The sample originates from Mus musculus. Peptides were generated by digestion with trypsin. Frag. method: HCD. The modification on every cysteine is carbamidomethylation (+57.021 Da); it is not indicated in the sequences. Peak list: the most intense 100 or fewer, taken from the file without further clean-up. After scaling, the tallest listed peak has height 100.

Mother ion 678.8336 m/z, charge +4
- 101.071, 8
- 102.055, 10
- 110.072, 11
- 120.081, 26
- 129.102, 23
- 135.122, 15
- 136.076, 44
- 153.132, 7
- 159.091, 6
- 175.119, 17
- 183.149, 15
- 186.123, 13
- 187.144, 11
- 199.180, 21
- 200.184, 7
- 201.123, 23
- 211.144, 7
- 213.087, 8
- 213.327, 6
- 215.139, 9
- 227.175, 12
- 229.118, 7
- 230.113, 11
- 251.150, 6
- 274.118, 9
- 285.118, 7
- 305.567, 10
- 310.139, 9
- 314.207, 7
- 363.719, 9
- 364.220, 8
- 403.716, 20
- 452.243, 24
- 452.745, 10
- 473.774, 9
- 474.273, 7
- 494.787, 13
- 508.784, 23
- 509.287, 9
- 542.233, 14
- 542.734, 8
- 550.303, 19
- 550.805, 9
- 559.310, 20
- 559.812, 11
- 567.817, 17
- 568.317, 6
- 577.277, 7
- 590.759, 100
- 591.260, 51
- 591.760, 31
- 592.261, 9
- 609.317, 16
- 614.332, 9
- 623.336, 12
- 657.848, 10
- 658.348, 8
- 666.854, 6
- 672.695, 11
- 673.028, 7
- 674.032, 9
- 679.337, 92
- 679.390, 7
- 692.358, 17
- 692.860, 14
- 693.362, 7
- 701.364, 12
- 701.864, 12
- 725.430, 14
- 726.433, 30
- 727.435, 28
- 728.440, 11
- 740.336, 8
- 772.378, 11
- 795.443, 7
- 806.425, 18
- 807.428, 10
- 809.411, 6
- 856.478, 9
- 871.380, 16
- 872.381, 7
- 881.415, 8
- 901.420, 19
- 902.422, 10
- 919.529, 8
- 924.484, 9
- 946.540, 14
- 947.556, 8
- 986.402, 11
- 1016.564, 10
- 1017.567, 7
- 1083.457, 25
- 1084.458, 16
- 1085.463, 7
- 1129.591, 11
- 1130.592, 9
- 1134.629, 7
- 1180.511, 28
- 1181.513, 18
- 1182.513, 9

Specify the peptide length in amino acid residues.
23 residues in total.

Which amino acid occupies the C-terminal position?
R = arginine.

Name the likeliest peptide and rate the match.
HLRLDGNPLTQSSLPPDMYECLR (99%)

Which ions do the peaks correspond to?
175.119 is y1 +R, 577.277 is y4 +ECL, 740.336 is y5 +Y, 871.380 is y6 +M, 986.402 is y7 +D, 1083.457 is y8 +P, 542.233 is y8++, 1180.511 is y9 +P, 590.759 is y9++, 251.150 is b2 +HL, 806.425 is b7, 403.716 is b7++, 452.243 is b8++ +P, 1016.564 is b9 +L, 508.784 is b9++, 559.310 is b10++ +T, 623.336 is b11++ +Q, 666.854 is b12++ +S, 550.303 is b10-H2O++, 614.332 is b11-H2O++, 657.848 is b12-H2O++, 701.364 is b13-H2O++, 183.149 is int(PL-CO), 187.144 is int(LT-CO), 201.123 is int(SL), 211.144 is int(PL), 213.087 is int(PD), 215.139 is int(LT), 229.118 is int(LD), 230.113 is int(TQ), 310.139 is int(PPD), 101.071 is imm(Q), 102.055 is imm(E), 110.072 is imm(H), 136.076 is imm(Y), 452.745 is b8++ 13C, 509.287 is b9++ 13C, 542.734 is y8++ 13C, 550.805 is b10-H2O++ 13C, 559.812 is b10++ 13C, 591.260 is y9++ 13C, 591.760 is y9++ 13C2, 592.261 is y9++ 13C3, 658.348 is b12-H2O++ 13C, 701.864 is b13-H2O++ 13C, 807.428 is b7 13C, 872.381 is y6 13C, 1017.567 is b9 13C, 1084.458 is y8 13C, 1085.463 is y8 13C2, 1181.513 is y9 13C, 1182.513 is y9 13C2